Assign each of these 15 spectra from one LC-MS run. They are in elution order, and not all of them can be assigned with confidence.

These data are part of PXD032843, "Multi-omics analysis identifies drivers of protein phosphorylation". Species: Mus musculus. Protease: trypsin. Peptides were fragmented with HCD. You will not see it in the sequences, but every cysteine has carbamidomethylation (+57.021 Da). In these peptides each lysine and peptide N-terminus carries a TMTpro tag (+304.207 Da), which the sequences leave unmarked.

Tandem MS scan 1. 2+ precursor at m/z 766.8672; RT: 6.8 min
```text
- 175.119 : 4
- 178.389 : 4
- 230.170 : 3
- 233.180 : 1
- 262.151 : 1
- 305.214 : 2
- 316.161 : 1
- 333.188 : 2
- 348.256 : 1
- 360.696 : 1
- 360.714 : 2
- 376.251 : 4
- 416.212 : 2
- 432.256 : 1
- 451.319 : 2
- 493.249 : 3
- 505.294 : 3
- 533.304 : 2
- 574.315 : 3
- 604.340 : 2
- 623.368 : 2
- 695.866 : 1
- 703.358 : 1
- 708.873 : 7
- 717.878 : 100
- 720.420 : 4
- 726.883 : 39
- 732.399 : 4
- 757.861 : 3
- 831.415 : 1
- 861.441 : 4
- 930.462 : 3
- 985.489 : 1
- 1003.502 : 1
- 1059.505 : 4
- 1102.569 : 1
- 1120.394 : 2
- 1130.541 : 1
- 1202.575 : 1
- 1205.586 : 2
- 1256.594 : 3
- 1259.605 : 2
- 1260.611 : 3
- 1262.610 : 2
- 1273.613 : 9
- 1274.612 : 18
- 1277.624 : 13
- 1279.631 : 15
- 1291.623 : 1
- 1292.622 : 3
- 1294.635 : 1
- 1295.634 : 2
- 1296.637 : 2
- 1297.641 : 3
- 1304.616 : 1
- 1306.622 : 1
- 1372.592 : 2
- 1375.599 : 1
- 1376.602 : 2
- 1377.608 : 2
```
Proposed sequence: VEAPNSS(ph)TTSR, probability 15%; VEAPNS(ph)STTSR, probability 15%; VEAPNSSTT(ph)SR, probability 5%; VEAPNSST(ph)TSR, probability 5%
Positional isomers that this scan does not fully resolve.
Fragment ions, assuming the first: 175.119 -> y1, 262.151 -> y2, 305.214 -> intact tag, 416.212 -> y8-H3PO4++, 604.340 -> b3, 717.878 -> p-H3PO4++, 757.861 -> p-H2O++, 831.415 -> y8-H3PO4, 1260.611 -> b10-H3PO4

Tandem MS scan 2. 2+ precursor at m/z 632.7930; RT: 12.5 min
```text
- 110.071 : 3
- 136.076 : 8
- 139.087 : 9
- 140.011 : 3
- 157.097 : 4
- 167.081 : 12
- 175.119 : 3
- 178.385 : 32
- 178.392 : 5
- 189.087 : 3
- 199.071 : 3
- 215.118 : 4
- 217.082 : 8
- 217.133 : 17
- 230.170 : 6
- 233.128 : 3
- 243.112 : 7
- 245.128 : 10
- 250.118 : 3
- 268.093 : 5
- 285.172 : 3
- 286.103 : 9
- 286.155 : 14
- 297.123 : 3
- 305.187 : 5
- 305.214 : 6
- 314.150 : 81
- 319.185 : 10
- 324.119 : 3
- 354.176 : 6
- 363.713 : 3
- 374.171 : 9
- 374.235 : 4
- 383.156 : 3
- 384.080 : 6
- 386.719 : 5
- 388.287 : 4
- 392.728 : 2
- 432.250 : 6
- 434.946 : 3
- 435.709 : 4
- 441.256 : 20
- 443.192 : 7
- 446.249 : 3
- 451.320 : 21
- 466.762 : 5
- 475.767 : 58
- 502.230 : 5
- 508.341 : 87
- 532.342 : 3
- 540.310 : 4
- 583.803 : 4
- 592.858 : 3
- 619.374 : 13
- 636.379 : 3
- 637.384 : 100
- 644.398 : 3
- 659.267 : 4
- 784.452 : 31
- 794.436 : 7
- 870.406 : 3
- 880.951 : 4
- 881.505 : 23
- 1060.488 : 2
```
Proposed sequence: unknown

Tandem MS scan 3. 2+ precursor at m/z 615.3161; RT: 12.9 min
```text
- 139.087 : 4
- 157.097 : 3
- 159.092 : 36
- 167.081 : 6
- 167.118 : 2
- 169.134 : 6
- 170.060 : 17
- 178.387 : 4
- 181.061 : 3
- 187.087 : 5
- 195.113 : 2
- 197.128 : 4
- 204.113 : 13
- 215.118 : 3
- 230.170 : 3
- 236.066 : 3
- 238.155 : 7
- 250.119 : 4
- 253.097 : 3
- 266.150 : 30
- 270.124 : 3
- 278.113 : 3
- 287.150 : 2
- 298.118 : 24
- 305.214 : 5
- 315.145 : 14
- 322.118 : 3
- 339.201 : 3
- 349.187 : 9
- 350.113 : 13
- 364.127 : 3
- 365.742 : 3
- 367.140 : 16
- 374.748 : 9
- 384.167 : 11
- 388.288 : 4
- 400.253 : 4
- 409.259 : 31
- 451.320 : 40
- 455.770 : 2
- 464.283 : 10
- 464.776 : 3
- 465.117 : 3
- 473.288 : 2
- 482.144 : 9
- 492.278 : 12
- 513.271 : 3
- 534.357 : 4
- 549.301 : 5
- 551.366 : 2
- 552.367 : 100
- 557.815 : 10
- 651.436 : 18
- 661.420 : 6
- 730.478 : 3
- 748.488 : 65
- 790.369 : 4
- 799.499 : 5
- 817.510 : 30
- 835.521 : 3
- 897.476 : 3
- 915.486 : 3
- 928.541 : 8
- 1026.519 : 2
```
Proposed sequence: unidentified

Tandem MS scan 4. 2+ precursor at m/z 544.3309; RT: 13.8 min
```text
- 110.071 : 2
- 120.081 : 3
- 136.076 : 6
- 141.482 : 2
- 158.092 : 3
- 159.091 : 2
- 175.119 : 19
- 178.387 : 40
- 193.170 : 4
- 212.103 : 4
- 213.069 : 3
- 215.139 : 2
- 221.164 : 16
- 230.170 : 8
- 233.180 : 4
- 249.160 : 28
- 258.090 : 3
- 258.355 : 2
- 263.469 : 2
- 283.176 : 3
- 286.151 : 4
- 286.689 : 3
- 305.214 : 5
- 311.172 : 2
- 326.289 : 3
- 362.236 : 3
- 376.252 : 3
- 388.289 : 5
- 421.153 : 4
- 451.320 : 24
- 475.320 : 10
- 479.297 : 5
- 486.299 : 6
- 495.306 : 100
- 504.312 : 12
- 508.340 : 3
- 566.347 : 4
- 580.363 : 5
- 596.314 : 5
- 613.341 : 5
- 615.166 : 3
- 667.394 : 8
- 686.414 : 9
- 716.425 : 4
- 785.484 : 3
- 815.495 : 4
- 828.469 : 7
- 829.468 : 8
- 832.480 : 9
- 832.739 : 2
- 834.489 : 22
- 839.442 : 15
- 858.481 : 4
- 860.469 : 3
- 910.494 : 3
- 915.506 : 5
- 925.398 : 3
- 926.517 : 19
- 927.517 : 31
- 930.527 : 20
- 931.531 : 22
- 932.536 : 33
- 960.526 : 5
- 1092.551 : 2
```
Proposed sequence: GLPNVQR, probability 90%
Mass error: +0.2 ppm
From protein: Isocitrate dehydrogenase [NADP] cytoplasmic (Idh1, O88844)
Stretches of unproven order: P3-N4
Fragment ions: 158.092 -> y1-NH3, 175.119 -> y1, 286.151 -> y2-NH3, 305.214 -> intact tag, 362.236 -> b1, 475.320 -> b2, 596.314 -> y5-NH3, 613.341 -> y5, 686.414 -> b4, 785.484 -> b5

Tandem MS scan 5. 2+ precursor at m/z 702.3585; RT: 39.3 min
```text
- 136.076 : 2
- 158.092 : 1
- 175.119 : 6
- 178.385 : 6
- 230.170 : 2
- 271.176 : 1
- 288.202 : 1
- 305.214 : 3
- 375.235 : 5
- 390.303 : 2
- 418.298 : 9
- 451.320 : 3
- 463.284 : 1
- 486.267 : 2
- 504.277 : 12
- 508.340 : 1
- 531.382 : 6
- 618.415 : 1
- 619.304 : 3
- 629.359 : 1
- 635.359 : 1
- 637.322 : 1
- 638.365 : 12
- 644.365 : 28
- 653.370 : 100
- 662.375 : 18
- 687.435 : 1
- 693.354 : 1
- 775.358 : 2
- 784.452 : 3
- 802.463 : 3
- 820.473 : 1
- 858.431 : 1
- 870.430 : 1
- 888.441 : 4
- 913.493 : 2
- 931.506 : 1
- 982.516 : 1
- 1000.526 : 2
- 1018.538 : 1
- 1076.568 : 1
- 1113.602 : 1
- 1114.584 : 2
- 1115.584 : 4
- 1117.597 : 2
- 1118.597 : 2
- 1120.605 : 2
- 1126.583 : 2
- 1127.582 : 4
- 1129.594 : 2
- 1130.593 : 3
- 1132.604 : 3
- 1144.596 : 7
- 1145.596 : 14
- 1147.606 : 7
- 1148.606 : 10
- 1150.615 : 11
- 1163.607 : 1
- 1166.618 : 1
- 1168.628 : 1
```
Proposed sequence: ILSS(ph)DESLR, probability 90%; ILS(ph)SDESLR, probability 5%
Positional isomers that this scan does not fully resolve.
Mass error: -0.4 ppm
From protein: Leucine-rich repeat serine/threonine-protein kinase 2 (Lrrk2, Q5S006)
Stretches of unproven order: none
Fragment ions, assuming the first: 158.092 -> y1-NH3, 175.119 -> y1, 271.176 -> y2-NH3, 288.202 -> y2, 305.214 -> intact tag, 375.235 -> y3, 390.303 -> a1, 418.298 -> b1, 486.267 -> y4-H2O, 504.277 -> y4, 531.382 -> b2, 618.415 -> b3, 619.304 -> y5, 653.370 -> p-H3PO4++, 687.435 -> b4-H3PO4, 693.354 -> p-H2O++, 775.358 -> y7-H3PO4, 802.463 -> b5-H3PO4, 888.441 -> y8-H3PO4, 931.506 -> b6-H3PO4, 1018.538 -> b7-H3PO4

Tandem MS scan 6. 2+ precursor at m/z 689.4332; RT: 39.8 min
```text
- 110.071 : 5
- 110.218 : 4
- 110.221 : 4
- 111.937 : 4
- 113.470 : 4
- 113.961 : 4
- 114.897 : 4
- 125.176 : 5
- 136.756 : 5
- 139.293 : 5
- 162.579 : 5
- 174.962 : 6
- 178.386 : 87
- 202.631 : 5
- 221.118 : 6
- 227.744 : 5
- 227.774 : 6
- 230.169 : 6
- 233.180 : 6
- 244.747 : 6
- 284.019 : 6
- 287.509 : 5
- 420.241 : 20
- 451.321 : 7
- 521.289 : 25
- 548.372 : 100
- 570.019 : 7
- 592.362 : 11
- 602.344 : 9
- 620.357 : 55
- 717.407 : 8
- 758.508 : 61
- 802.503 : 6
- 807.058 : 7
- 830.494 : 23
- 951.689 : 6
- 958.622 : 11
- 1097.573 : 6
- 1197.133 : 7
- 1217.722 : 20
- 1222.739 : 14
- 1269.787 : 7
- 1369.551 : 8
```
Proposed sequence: DTVPIPK, probability 90%
Mass error: -0.4 ppm
From protein: Phosphoenolpyruvate carboxykinase, cytosolic [GTP] (Pck1, Q9Z2V4)
Stretches of unproven order: none
Fragment ions: 420.241 -> b1, 451.321 -> y1, 521.289 -> b2, 548.372 -> y2, 592.362 -> a3, 602.344 -> b3-H2O, 620.357 -> b3, 717.407 -> b4, 758.508 -> y4, 802.503 -> a5, 830.494 -> b5, 958.622 -> y6

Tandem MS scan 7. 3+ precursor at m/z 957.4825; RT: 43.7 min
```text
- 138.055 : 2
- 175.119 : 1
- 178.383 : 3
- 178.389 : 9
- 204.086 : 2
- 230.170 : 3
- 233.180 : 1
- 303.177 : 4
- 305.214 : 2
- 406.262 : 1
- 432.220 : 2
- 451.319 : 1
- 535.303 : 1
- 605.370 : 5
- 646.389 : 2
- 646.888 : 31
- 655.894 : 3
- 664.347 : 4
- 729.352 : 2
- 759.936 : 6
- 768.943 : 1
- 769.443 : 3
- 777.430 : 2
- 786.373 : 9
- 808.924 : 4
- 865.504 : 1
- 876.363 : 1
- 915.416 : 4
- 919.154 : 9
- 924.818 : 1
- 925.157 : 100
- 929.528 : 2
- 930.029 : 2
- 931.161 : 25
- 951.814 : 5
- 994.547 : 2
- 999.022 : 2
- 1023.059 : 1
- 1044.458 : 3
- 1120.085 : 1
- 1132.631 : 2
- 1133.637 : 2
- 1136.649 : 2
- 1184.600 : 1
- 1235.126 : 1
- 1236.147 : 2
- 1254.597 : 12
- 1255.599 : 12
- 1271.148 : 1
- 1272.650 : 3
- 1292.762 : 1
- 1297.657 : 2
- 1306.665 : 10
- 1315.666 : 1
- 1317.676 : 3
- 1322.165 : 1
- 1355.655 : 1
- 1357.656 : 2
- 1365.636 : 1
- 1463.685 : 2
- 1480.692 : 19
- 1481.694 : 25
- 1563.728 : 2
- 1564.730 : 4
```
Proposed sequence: TEEIKT(ph)PEPLEEGPAEEAGR, probability 99%
Mass error: +0.5 ppm
From protein: F-actin-uncapping protein LRRC16A (Carmil1, Q6EDY6)
Stretches of unproven order: P7-E8, P9-L10, P14-E16, A18-G19
Fragment ions: 175.119 -> y1, 303.177 -> y3, 305.214 -> intact tag, 406.262 -> b1, 432.220 -> y4, 535.303 -> b2, 605.370 -> b5++, 646.888 -> b6-H3PO4++, 664.347 -> b3, 729.352 -> y7, 759.936 -> b8-H3PO4++, 777.430 -> b4, 786.373 -> y8, 808.924 -> b8++, 915.416 -> y9, 924.818 -> p-H3PO4+++, 929.528 -> b11-H3PO4++, 930.029 -> b11-H3PO4++ isotope, 951.814 -> p-NH3+++, 1044.458 -> y10, 1254.597 -> y12, 1255.599 -> y12 isotope, 1292.762 -> b6-H3PO4, 1365.636 -> y13-H2O, 1480.692 -> y14, 1481.694 -> y14 isotope, 1563.728 -> y15-H3PO4, 1564.730 -> y15-H3PO4 isotope

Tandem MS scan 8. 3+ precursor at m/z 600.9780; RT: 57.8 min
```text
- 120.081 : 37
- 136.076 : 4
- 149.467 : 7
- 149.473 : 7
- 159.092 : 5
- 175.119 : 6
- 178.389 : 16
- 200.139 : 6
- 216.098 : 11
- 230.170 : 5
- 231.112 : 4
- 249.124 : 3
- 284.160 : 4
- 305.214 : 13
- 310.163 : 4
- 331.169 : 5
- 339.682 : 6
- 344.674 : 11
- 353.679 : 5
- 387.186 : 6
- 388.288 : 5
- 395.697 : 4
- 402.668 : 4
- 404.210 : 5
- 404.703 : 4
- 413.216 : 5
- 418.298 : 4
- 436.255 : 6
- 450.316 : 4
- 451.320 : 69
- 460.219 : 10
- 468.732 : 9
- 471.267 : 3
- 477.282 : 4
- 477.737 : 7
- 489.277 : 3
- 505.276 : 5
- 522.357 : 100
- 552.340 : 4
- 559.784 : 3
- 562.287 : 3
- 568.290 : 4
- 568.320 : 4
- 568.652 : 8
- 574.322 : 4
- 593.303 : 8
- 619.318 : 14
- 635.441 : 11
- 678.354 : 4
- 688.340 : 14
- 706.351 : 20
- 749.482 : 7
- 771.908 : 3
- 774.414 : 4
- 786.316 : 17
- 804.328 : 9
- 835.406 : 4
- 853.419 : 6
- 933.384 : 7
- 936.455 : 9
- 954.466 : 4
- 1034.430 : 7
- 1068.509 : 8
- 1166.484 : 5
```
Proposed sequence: MS(ph)NSFTNIAK, probability 98%
Mass error: -0.9 ppm
From protein: Ventricular zone-expressed PH domain-containing protein 1 (Veph1, A1A535)
Stretches of unproven order: S2-S4, F5-T6
Fragment ions: 120.081 -> immonium F, 216.098 -> internal TN, 231.112 -> internal FT-H2O, 249.124 -> internal FT, 305.214 -> intact tag, 436.255 -> b1, 451.320 -> y1, 505.276 -> b2-H3PO4, 522.357 -> y2, 568.320 -> p-H3PO4+++, 568.652 -> p-H3PO4+++ isotope, 619.318 -> b3-H3PO4, 635.441 -> y3, 706.351 -> b4-H3PO4, 749.482 -> y4, 786.316 -> b4-H2O, 804.328 -> b4, 853.419 -> b5-H3PO4, 933.384 -> b5-H2O, 954.466 -> b6-H3PO4, 1034.430 -> b6-H2O, 1068.509 -> b7-H3PO4, 1166.484 -> b7

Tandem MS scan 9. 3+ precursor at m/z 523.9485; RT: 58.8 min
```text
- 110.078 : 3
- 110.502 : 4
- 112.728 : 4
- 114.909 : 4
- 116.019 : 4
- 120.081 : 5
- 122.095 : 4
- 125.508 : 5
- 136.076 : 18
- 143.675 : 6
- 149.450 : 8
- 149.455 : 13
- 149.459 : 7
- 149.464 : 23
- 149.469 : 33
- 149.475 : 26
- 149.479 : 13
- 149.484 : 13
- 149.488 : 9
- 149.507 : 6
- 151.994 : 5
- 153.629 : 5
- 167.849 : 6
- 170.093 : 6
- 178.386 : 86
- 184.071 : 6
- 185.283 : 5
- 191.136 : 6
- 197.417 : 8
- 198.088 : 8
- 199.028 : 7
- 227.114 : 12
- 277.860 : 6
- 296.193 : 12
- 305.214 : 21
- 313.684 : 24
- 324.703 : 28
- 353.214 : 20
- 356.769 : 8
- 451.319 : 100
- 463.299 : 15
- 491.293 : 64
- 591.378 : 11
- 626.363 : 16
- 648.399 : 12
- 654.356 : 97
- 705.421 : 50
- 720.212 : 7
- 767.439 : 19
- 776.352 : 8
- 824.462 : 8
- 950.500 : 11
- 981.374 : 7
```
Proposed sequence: no confident match

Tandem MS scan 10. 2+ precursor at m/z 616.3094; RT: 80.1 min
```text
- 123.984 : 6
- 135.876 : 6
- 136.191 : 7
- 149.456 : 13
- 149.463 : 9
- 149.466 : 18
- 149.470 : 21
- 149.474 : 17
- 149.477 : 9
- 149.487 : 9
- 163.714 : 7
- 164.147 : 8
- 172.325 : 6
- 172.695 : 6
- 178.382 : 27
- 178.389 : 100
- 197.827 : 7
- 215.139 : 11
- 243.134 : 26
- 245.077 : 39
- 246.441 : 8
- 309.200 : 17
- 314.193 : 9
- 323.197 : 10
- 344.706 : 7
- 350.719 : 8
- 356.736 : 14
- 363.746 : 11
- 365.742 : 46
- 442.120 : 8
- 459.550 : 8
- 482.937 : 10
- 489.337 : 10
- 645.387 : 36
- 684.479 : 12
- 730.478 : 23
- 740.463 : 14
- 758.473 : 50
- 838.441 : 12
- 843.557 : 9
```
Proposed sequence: no confident match

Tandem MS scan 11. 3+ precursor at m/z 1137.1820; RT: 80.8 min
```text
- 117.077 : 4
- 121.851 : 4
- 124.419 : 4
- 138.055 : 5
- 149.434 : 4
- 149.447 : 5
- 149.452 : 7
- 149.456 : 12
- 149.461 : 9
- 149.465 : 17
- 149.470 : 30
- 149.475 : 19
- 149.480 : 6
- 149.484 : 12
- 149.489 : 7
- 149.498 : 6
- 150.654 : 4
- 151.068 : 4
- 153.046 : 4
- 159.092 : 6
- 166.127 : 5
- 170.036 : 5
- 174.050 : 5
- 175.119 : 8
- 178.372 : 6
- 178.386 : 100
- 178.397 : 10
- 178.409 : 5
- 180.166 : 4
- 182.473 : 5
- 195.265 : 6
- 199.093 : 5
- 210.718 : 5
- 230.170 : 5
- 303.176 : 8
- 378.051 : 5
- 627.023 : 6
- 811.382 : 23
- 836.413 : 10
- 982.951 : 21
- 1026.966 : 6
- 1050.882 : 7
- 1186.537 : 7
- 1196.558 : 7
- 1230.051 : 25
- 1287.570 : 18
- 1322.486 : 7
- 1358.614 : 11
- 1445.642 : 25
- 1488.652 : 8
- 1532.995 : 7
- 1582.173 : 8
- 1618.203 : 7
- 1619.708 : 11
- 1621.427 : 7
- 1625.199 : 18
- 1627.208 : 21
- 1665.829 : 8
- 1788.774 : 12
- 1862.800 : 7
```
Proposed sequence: ETWDDRWVNDVEDSYGQQWTYEQR, probability 90%
Mass error: -0.1 ppm
From protein: Sodium/potassium-transporting ATPase subunit alpha-1 (Atp1a1, Q8VDN2)
Stretches of unproven order: T2-D4, R6-D10, V11-D13, Y15-E22
Fragment ions: 159.092 -> immonium W, 175.119 -> y1, 303.176 -> y2, 811.382 -> b10++, 836.413 -> b4, 982.951 -> b13++, 1230.051 -> y19++, 1287.570 -> y20++, 1358.614 -> y10, 1445.642 -> y11, 1488.652 -> y23++, 1618.203 -> b23++, 1788.774 -> y14

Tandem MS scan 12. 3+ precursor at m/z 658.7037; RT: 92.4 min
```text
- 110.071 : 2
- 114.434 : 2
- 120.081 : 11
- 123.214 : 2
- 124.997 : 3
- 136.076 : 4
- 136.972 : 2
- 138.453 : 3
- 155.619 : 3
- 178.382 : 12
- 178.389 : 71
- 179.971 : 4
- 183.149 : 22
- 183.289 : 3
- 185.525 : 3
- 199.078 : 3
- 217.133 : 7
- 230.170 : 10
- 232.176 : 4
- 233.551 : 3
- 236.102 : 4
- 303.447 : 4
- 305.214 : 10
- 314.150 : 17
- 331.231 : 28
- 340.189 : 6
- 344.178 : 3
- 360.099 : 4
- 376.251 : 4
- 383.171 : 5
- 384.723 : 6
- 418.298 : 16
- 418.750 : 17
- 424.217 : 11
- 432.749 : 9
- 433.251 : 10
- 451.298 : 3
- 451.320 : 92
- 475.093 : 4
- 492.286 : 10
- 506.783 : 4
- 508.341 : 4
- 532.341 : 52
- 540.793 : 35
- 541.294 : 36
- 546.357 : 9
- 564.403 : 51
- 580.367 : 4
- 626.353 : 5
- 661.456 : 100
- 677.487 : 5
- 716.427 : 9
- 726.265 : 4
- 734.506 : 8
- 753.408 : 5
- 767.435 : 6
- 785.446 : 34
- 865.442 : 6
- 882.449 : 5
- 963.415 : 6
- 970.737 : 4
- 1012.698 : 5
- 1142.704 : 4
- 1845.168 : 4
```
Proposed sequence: INPSS(ph)PFSVPIK, probability 85%
Mass error: +0.4 ppm
From protein: Mineralocorticoid receptor (Nr3c2, Q8VII8)
Stretches of unproven order: P3-S4, S5-V9
Fragment ions: 120.081 -> immonium F, 305.214 -> intact tag, 331.231 -> y3++, 418.298 -> b1, 451.320 -> y1, 532.341 -> b2, 564.403 -> y2, 661.456 -> y3, 716.427 -> b4, 785.446 -> b5-H3PO4

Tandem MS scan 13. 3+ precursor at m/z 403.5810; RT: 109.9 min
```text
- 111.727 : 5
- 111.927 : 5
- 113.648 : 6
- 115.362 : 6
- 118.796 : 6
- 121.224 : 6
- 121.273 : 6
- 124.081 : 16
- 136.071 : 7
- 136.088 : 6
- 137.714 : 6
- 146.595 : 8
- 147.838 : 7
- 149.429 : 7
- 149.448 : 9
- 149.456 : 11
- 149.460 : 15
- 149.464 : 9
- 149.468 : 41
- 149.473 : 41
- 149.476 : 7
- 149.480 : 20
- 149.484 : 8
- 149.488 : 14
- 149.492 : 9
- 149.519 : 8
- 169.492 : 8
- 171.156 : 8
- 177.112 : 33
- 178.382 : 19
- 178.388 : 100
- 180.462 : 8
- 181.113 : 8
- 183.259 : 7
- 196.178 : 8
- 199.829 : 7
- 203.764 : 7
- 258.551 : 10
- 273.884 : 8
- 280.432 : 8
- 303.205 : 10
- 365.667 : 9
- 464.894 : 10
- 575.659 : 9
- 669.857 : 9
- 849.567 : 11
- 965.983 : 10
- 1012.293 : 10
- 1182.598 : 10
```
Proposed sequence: unknown

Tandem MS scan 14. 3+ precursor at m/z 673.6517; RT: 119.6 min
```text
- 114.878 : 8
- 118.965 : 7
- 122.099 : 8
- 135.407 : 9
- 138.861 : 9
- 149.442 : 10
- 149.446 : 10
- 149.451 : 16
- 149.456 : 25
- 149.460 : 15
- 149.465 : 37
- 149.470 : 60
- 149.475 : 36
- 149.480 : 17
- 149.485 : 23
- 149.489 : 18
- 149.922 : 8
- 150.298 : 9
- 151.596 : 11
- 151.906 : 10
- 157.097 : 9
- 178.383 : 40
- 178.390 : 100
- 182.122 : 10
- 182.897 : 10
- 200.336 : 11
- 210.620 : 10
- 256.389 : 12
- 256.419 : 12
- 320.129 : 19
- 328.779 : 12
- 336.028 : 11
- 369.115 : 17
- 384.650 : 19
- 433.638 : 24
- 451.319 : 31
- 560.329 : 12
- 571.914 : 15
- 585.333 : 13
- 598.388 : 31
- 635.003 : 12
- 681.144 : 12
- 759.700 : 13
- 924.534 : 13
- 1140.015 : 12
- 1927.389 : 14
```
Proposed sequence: no reliable match

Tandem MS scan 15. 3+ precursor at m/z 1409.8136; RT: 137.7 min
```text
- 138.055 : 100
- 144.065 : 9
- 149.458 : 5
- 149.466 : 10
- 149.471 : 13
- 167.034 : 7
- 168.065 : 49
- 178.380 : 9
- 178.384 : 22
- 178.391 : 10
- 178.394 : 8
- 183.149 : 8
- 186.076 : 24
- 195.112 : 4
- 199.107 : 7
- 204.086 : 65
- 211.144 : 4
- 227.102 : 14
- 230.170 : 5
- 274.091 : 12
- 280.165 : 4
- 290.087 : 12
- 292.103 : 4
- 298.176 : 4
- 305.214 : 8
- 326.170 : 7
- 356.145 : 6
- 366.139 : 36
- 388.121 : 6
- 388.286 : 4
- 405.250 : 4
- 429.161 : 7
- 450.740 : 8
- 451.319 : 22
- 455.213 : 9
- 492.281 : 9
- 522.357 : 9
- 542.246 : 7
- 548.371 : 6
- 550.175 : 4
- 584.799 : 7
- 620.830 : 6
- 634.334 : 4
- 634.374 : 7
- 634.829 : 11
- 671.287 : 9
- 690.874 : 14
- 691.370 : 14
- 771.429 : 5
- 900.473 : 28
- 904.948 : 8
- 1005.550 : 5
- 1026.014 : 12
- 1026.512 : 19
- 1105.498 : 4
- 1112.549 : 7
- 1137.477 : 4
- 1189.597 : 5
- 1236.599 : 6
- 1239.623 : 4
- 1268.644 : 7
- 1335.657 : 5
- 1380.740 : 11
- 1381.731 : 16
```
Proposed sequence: none found